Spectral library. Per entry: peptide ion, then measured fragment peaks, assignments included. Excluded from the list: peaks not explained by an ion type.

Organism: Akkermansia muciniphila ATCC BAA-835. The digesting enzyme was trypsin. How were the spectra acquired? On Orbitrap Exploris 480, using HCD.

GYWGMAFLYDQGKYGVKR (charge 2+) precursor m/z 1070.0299
120.081 (9) "imm F"
136.075 (10) "imm Y"
159.092 (72) "imm W"
175.119 (40) "y(1)"
193.097 (11) "a(2)"
244.108 (12) "internal WG"
303.214 (11) "y(2)"
375.147 (11) "internal WGM"
407.172 (15) "b(3)"
446.183 (9) "b(4)-18"
459.304 (27) "y(4)"
464.192 (45) "b(4)"
567.235 (9) "a(5)"
595.234 (14) "b(5)"
622.367 (25) "y(5)"
638.273 (15) "a(6)"
666.269 (27) "b(6)"
737.395 (19) "y(12)^2+"
772.915 (22) "y(13)^2+"
807.486 (30) "y(7)"
813.340 (21) "b(7)"
838.436 (13) "y(14)^2+"
838.937 (16) "y(14)^2+ isotope"
866.948 (29) "y(15)^2+"
918.520 (12) "y(8)-17"
935.544 (75) "y(8)"
951.479 (9) "y(16)-17^2+"
959.984 (35) "y(16)^2+"
960.485 (47) "y(16)^2+ isotope"
1050.569 (54) "y(9)"
1061.022 (8) "precursor-18^2+"
1213.633 (100) "y(10)"
1326.717 (68) "y(11)"
1473.785 (58) "y(12)"
1544.824 (40) "y(13)"
1675.870 (7) "y(14)"
1732.898 (18) "y(15)"
Reliability: 99%

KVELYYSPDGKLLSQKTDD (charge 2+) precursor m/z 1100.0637
228.170 (9) "b(2)"
339.203 (10) "b(3)-18"
342.202 (10) "internal VEL"
357.213 (27) "b(3)"
406.198 (19) "internal ELY"
442.304 (19) "a(4)"
470.297 (41) "b(4)"
478.214 (61) "y(4)"
605.366 (34) "a(5)"
606.271 (18) "y(5)"
633.360 (71) "b(5)"
693.304 (69) "y(6)"
768.430 (25) "a(6)"
796.424 (78) "b(6)"
806.389 (32) "y(7)"
855.460 (17) "a(7)"
861.461 (11) "b(15)^2+"
865.442 (17) "b(7)-18"
883.456 (83) "b(7)"
919.472 (27) "y(8)"
921.965 (10) "y(16)^2+"
925.507 (85) "b(16)^2+"
967.031 (10) "b(17)-18^2+"
976.029 (50) "b(17)^2+"
977.478 (10) "y(17)-18^2+"
986.484 (38) "y(17)^2+"
1024.543 (9) "b(18)-18^2+"
1033.546 (99) "b(18)^2+"
1036.020 (18) "y(18)^2+"
1091.062 (96) "precursor-18^2+"
1091.550 (100) "precursor-17^2+"
1095.534 (51) "b(9)"
1104.590 (67) "y(10)"
1219.609 (9) "y(11)"
1280.652 (21) "b(11)"
1316.668 (100) "y(12)"
1375.714 (9) "b(12)-18"
1385.690 (9) "y(13)-18"
1393.735 (23) "b(12)"
1403.701 (86) "y(13)"
1506.820 (43) "b(13)"
1566.765 (60) "y(14)"
1593.845 (14) "b(14)"
1721.912 (15) "b(15)"
1729.832 (30) "y(15)"
1842.917 (12) "y(16)"
Reliability: 99%

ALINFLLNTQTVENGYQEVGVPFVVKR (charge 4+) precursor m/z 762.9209
101.071 (18) "imm Q"
102.055 (8) "imm E"
120.081 (20) "imm F"
136.076 (21) "imm Y"
157.133 (45) "a(2)"
173.129 (10) "internal TV-28"
175.119 (13) "y(1)"
185.128 (41) "b(2)"
201.123 (11) "internal TV"
216.098 (8) "internal NT"
228.134 (20) "internal IN"
230.114 (11) "internal TQ"
261.160 (7) "internal FL"
262.119 (11) "internal NF"
298.212 (14) "b(3)"
373.240 (25) "y(6)^2+"
375.203 (24) "internal INF"
402.283 (8) "y(3)"
488.288 (11) "internal LINF"
542.298 (9) "b(5)-17"
559.322 (17) "b(5)"
629.367 (7) "y(11)^2+"
655.383 (9) "b(6)-17"
672.411 (15) "b(6)"
739.418 (12) "y(13)^2+"
745.472 (100) "y(6)"
796.433 (20) "y(14)^2+"
852.448 (14) "y(15)-17^2+"
860.959 (32) "y(15)^2+"
901.563 (61) "y(8)"
910.491 (25) "y(16)^2+"
952.500 (10) "y(17)-17^2+"
961.011 (36) "y(17)^2+"
1000.629 (23) "y(9)"
1016.533 (10) "y(18)-17^2+"
1025.048 (8) "y(18)^2+"
1075.563 (7) "y(19)^2+"
1123.571 (10) "y(20)-18^2+"
1129.671 (24) "y(10)"
1132.576 (8) "y(20)^2+"
1180.612 (10) "y(21)-17^2+"
1257.732 (14) "y(11)"
Reliability: 99%